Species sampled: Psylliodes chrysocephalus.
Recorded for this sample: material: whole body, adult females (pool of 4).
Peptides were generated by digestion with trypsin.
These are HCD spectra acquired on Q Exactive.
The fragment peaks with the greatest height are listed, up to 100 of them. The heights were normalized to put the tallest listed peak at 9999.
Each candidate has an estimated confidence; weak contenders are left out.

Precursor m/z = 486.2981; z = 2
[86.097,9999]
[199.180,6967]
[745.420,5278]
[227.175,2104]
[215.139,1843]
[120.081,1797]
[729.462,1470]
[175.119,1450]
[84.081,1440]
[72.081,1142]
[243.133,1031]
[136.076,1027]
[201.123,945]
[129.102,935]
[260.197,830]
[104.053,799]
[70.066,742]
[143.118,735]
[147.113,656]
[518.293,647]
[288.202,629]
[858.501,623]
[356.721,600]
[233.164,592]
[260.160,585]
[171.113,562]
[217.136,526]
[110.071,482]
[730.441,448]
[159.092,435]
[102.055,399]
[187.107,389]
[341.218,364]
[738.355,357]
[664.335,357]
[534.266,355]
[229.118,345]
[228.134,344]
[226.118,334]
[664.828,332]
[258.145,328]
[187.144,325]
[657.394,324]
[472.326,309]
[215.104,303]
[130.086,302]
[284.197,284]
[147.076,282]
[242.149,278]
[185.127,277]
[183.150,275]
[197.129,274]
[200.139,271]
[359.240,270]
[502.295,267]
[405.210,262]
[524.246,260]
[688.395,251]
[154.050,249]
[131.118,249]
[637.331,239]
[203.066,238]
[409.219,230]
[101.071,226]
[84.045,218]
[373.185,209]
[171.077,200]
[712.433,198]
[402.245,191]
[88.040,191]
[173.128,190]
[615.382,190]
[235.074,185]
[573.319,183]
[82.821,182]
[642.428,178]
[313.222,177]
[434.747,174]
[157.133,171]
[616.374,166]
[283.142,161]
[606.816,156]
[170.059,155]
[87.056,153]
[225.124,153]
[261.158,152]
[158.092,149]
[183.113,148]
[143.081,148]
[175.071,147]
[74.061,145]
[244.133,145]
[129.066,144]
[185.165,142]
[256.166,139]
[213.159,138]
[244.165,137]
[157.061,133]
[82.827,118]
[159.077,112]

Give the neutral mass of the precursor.
Taking the proton mass 1.00728 off the m/z and then multiplying by 2 gives 970.582 Da.

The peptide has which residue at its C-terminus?
Arginine, i.e. R.

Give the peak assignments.
y1 175.119 | y3 405.210 | y4 518.293 | y6 688.395 | y7 745.420 | y8 858.501 | b2 227.175 | b3 284.197 | b4 341.218 | y1-NH3 158.092 | a2 199.180 | a4 313.222 | internal IG-CO 143.118 | internal IG 171.113 | internal LT-CO 187.144 | internal LT-H2O 197.129 | internal LT 215.139 | internal IGG 228.134 | Imm-T 74.061 | Imm-E-H2O 84.045 | Imm-L/I 86.097 | Imm-E 102.055

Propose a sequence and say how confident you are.
1. LIGGILTER - 99%

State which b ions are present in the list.
b2, b3 and b4.